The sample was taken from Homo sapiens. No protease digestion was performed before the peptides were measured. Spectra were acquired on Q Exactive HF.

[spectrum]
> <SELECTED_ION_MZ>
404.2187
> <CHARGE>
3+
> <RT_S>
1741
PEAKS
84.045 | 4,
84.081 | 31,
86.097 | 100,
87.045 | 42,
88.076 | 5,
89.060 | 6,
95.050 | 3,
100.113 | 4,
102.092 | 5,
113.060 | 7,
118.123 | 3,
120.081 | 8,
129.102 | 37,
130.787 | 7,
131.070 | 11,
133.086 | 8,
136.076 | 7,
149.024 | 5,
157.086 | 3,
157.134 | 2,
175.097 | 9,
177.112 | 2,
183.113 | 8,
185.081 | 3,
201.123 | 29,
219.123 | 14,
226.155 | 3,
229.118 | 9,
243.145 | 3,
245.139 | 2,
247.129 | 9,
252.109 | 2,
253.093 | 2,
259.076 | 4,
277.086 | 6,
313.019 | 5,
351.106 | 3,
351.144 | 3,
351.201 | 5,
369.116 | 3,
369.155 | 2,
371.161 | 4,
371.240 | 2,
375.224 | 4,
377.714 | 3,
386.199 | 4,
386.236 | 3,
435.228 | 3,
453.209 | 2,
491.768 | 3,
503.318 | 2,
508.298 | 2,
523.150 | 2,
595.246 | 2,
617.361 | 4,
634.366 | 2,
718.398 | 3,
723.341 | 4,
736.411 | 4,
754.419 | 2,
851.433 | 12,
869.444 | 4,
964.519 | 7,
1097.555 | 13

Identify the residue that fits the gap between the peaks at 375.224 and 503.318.
The observed gap, 128.094, agrees with the residue mass of lysine (K), 128.095.

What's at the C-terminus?
D, that is, aspartate.

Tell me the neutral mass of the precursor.
1209.634 Da, i.e. (m/z − 1.00728) × 3.

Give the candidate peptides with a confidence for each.
LDIDHNKKID
Assignment confidence: 99%

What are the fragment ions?
84.081: imm K-NH3, 86.097: imm L/I, 201.123: a2, 229.118: b2, 243.145: int(NK), 247.129: y2, 252.109: int(HN), 253.093: int(DH), 371.240: int(NKK), 375.224: y3, 377.714: y6^2, 435.228: y7^2, 491.768: y8^2, 503.318: y4, 508.298: int(HNKK), 617.361: y5, 736.411: y6-H2O, 754.419: y6, 851.433: y7-H2O, 869.444: y7, 964.519: b8, 1097.555: y9

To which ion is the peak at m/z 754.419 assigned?
mz=754.419; ion=y6; description=the last 6 residues (HNKKID), charge 1+

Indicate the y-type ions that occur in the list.
y2, y3, y4, y5, y6, y7, y8 and y9.